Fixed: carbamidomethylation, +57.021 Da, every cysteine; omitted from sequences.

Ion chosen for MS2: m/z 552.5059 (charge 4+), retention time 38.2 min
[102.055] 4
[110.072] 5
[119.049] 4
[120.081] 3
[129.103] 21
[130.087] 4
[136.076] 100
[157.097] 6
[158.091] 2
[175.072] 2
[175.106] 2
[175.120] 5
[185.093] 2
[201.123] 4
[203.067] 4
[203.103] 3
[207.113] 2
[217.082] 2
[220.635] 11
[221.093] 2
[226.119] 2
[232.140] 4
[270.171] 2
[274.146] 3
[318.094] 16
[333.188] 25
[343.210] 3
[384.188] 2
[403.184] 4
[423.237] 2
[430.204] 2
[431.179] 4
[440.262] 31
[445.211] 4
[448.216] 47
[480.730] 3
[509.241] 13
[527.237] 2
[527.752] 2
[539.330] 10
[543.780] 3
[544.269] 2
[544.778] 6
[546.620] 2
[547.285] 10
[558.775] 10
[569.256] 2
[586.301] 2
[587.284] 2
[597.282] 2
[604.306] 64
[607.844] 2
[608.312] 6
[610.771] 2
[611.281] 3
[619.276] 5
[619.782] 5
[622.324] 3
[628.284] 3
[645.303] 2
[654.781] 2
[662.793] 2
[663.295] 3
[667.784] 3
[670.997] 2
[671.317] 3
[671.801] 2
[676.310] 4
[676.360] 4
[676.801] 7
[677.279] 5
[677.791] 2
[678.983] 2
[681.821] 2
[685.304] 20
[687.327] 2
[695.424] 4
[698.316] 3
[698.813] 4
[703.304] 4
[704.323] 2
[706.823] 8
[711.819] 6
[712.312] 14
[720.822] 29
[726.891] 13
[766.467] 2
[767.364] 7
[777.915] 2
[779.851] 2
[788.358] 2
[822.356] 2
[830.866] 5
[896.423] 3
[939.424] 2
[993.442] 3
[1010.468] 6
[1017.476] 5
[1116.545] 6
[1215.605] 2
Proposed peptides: {"SDDINKQHDTTNAYGVDTGR": "99%"}
Modifications: none; Share of listed intensity explained: 63%; Bond coverage: 13 of 19; Peptide ends: one end was not made by the enzyme; Residues whose order the peaks leave open: S1-D2, N5-D9
Peak labels: 110.072 immonium H, 129.103 int. GV-CO, 136.076 immonium Y, 157.097 int. GV, 158.091 y1-NH3, 175.072 a2, 175.120 y1, 185.093 int. TT-H2O, 203.067 b2, 203.103 int. TT, 217.082 int. DT, 221.093 int. YG, 232.140 y2, 274.146 y5++, 318.094 b3, 333.188 y3, 384.188 y7++, 403.184 a4, 430.204 y4-H2O, 431.179 b4, 448.216 y4, 527.237 b9++, 547.285 y5, 586.301 y6-H2O, 587.284 y6-NH3, 604.306 y6, 619.276 b11-H2O++, 619.782 b11-H2O++ isotope, 628.284 b11++, 685.304 b12++, 711.819 b13-H2O++, 712.312 b13-NH3++, 720.822 b13++, 767.364 y7, 822.356 b15-NH3++, 830.866 b15++

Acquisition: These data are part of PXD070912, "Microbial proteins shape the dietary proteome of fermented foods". Experimental condition: material: tempeh; extract: SDS lysate, S-Trap tryptic peptides. Protease used: trypsin. The spectra come from Orbitrap Exploris 480, and fragmentation was by HCD.